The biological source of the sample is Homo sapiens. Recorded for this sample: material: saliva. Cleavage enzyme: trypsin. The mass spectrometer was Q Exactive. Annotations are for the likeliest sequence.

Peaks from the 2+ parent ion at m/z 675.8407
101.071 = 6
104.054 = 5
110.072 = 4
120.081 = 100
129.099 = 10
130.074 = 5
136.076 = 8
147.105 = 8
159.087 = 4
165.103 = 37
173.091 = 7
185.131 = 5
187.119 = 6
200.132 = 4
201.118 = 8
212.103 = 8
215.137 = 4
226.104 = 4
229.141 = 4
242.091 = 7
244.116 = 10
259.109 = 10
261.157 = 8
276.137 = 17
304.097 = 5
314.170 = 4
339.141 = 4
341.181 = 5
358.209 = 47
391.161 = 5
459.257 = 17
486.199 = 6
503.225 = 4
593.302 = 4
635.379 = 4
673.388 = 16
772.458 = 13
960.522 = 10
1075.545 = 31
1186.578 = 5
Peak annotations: 261.157 [y2]; 358.209 [y3]; 459.257 [y4]; 673.388 [y6]; 772.458 [y7]; 960.522 [y9]; 1075.545 [y10]; 276.137 [b2]; 391.161 [b3]; 341.181 [y3-NH3]; 593.302 [y11-H2O++]; 259.109 [b2-NH3]; 212.103 [int PN]; 304.097 [int DGM]; 101.071 [immonium Q]; 104.054 [immonium M]; 120.081 [immonium F]
Proposed peptide: FQDGMVTLTPNK
Certainty: 99%
Mods: none | Calculated mass: 1349.6649 Da | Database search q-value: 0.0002 | From protein: IgGFc-binding protein (FCGBP, Q9Y6R7) | Position in protein: 5298-5309 | Species: Homo sapiens | Order taken from the database: F1-Q2, G4-M5, T7-L8, N11-K12